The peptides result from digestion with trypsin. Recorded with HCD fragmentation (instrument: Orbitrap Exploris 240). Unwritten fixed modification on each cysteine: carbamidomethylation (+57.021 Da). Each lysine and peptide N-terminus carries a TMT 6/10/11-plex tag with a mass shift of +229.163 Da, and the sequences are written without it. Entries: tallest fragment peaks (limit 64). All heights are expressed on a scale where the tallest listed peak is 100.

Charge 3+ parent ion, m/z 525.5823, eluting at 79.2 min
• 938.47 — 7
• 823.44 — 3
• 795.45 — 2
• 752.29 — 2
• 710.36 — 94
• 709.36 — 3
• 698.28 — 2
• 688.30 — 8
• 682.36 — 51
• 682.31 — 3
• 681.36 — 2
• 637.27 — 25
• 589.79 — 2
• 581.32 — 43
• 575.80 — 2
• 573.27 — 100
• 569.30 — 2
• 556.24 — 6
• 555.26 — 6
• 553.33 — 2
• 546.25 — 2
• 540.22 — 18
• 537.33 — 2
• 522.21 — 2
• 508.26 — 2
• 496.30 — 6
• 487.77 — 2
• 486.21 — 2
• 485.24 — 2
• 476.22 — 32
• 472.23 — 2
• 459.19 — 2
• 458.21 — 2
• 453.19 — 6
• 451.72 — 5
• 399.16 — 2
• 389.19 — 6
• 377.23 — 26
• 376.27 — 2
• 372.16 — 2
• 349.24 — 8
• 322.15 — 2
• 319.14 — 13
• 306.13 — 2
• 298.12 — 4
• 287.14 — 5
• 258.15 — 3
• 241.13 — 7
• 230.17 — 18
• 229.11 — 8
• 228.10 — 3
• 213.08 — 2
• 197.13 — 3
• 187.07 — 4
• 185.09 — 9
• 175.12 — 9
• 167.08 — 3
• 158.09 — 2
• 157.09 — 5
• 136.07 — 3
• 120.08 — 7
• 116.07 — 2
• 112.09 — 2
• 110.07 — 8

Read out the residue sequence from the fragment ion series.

The uncharged mass of the precursor at m/z 525.5823 (3+) is 1573.725 Da.

In the y series, reading runs from the C-terminus and begins at water plus a proton (19.018):
y1 175.12: +156.10 = R
y2 322.15: +147.03 = M(+15.99)
y3 453.19: +131.04 = M
y4 540.22: +87.03 = S
y5 637.27: +97.05 = P
y6 752.29: +115.02 = D
From the last y ion to the whole peptide (MH+): 822.44 = a stretch of undetermined residues

b series from the N-terminal end, starting value H+ (1.007):
b1 377.23: +376.22 = F with the terminal +229.16
b3 581.32: +204.09 = possibly F + G
b4 710.36: +129.04 = E
b5 823.44: +113.08 = L/I
b6 938.47: +115.03 = D

Reading, N- to C-terminus: F[gap 204.09]ELDPSMM[Oxidation]R (unresolved stretches are given as masses). Leu and Ile weigh the same, so both are written L.

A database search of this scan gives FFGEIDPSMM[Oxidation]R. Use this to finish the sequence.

204.09 = FG (calculated 204.090)
Peptide mass: 1573.747 Da (calculated).

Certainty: fairly confident, 95%
What each peak is:
- 175.12: y1
- 322.15: y2
- 453.19: y3
- 540.22: y4
- 637.27: y5
- 319.14: y5(2+)
- 752.29: y6
- 377.23: b1
- 581.32: b3
- 710.36: b4
- 823.44: b5
- 938.47: b6
- 158.09: y1-NH3
- 258.15: y2-CH4SO
- 389.19: y3-CH4SO
- 476.22: y4-CH4SO
- 522.21: y4-H2O
- 573.27: y5-CH4SO
- 287.14: y5-CH4SO(2+)
- 688.30: y6-CH4SO
- 349.24: a1
- 496.30: a2
- 553.33: a3
- 682.36: a4
- 795.45: a5
- 157.09: int. PS-CO
- 167.08: int. PS-H2O
- 185.09: int. PS
- 187.07: int. GE
- 213.08: int. DP
- 229.11: int. ID
- 112.09: imm R-NH3
- 120.08: imm F
- 230.17: whole tag